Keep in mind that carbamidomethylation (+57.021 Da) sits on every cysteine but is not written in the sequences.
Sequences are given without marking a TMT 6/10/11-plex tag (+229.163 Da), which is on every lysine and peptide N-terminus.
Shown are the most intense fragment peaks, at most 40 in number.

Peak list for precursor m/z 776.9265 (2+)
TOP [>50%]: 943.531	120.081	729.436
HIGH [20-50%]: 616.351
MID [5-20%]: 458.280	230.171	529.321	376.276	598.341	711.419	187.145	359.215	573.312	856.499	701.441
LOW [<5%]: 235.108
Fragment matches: 359.215 = b1, 458.280 = b2, 529.321 = b3, 616.351 = b4, 729.436 = b5, 943.531 = b7, 598.341 = b4-H2O, 711.419 = b5-H2O, 701.441 = a5, 120.081 = F immonium, 230.171 = cleaved tag
Leading candidate: EVASLVDFVTIM
Match confidence: firm, 99%
Competing matches: none
Theoretical neutral mass: 1551.8421 Da; Error: -2.4 ppm; Explained intensity: 92%

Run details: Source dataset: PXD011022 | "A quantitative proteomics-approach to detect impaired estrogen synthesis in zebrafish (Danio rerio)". The sample material stems from Danio rerio. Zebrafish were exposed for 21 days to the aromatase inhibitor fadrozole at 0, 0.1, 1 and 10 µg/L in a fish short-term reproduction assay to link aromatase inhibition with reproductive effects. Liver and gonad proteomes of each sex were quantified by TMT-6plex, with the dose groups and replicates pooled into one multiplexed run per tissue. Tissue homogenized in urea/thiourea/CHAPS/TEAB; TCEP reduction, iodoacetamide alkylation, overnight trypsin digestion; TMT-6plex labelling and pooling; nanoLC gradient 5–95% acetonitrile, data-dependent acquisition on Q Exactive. The digesting enzyme was trypsin. Instrument = Q Exactive.